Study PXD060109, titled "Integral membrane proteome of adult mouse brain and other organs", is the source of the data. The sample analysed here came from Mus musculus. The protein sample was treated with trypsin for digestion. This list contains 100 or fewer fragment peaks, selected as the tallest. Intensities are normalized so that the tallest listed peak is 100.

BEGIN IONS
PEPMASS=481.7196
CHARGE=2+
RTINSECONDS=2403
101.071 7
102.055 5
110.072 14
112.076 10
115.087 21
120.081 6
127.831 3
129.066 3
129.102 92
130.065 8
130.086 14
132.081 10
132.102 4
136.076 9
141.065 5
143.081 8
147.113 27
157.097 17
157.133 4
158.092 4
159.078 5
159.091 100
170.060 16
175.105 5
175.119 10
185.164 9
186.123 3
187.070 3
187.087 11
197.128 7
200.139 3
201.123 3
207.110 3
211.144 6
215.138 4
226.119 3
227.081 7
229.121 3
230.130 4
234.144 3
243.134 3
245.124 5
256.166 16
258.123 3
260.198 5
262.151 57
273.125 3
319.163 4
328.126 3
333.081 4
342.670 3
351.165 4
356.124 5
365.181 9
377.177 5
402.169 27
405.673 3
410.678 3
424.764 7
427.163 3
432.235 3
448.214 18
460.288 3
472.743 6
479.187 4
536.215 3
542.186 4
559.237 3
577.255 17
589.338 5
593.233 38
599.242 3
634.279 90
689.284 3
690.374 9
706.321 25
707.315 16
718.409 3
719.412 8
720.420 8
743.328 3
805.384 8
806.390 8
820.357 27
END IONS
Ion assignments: 175.12 y1; 262.15 y2; 377.18 y3; 448.21 y4; 577.26 y5; 634.28 y6; 820.36 y7; 410.68 y7++; 143.08 b2; 158.09 y1-NH3; 245.12 y2-NH3; 402.17 y7-NH3++; 115.09 a2; 159.08 int(GE-CO); 187.07 int(GE); 230.13 int(AW-CO); 258.12 int(AW); 102.06 imm(E); 159.09 imm(W)
Candidate: AAWGEADSR, 99%
PTMs: none
Elemental formula: C40H59N13O15
Matched intensity: 43%
Bond coverage: 7 of 8
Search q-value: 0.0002